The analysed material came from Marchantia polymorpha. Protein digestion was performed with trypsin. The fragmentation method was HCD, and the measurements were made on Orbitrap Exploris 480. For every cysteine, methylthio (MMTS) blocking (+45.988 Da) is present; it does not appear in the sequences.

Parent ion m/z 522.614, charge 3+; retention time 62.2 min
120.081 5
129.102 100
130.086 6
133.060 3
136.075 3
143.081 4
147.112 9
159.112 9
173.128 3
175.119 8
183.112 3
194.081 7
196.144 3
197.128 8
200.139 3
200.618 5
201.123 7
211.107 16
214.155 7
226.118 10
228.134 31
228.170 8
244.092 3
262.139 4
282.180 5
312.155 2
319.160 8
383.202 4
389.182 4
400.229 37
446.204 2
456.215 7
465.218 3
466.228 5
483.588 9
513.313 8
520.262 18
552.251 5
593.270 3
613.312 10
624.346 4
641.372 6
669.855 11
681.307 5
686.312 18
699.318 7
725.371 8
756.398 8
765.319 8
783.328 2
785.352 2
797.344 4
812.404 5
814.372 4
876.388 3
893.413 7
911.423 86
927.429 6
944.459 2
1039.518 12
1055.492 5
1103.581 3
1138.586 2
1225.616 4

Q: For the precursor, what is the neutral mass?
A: 1564.820 Da = 3 × (m/z − 1.00728).

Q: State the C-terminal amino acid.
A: Lysine (K).

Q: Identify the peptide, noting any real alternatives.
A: VQLSVKPQYGFGDK (0.99)

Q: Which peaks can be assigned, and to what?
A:
* 147.11 = y1
* 262.14 = y2
* 319.16 = y3
* 466.23 = y4
* 686.31 = y6
* 814.37 = y7
* 911.42 = y8
* 456.22 = y8^2
* 1039.52 = y9
* 520.26 = y9^2
* 1138.59 = y10
* 1225.62 = y11
* 613.31 = y11^2
* 669.86 = y12^2
* 228.13 = b2
* 624.35 = b11^2
* 129.10 = y1-18
* 130.09 = y1-17
* 797.34 = y7-17
* 893.41 = y8-18
* 725.37 = y13-17^2
* 211.11 = b2-17
* 200.14 = a2
* 173.13 = int LS-28
* 183.11 = int LS-18
* 201.12 = int LS
* 226.12 = int PQ
* 228.17 = int VK
* 389.18 = int PQY
* 446.20 = int PQYG
* 593.27 = int PQYGF
* 120.08 = immonium F
* 136.08 = immonium Y
Likely interfering peptide: AANAHSFIDQLPQR/3 at m/z 523.27, with b2 143.08, y1 175.12, y3 400.23, b5 465.22, y4 513.31, b6 552.25, y5 641.37, b7 699.32, y6 756.40, b8 812.40, b9 927.43, b10 1055.49, y9 1103.58